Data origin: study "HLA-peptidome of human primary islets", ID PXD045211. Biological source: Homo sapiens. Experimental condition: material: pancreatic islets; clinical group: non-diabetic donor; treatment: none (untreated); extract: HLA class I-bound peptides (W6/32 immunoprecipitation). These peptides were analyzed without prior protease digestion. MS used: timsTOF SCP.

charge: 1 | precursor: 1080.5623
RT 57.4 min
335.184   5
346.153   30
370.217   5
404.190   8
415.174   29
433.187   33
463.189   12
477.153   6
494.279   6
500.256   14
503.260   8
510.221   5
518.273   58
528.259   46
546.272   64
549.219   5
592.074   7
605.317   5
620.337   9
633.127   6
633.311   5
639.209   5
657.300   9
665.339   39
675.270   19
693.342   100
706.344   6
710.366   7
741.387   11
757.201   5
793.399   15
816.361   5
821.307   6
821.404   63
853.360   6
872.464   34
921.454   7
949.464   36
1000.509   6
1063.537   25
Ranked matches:
  (-17.03)-QPHSLFQQL [0.99]
PTMs: cyclisation to pyroglutamate on the N-terminus
Protein's organism: Homo sapiens
Order not shown by the fragments: Q1-P2
Fragment matches:
335.184   5 "?"
346.153   30 "b3"
370.217   5 "y3-H2O"
404.190   8 "int FQQ"
415.174   29 "b4-H2O"
433.187   33 "b4"
463.189   12 "?"
477.153   6 "?"
494.279   6 "?"
500.256   14 "?"
503.260   8 "?"
510.221   5 "?"
518.273   58 "y4-NH3"
528.259   46 "b5-H2O"
546.272   64 "b5"
549.219   5 "?"
592.074   7 "?"
605.317   5 "?"
620.337   9 "?"
633.127   6 "?"
633.311   5 "?"
639.209   5 "?"
657.300   9 "?"
665.339   39 "a6"
675.270   19 "?"
693.342   100 "b6"
706.344   6 "?"
710.366   7 "int PHSLFQ"
741.387   11 "?"
757.201   5 "?"
793.399   15 "a7"
816.361   5 "?"
821.307   6 "?"
821.404   63 "b7"
853.360   6 "?"
872.464   34 "y7"
921.454   7 "a8"
949.464   36 "b8"
1000.509   6 "?"
1063.537   25 "precursor-NH3"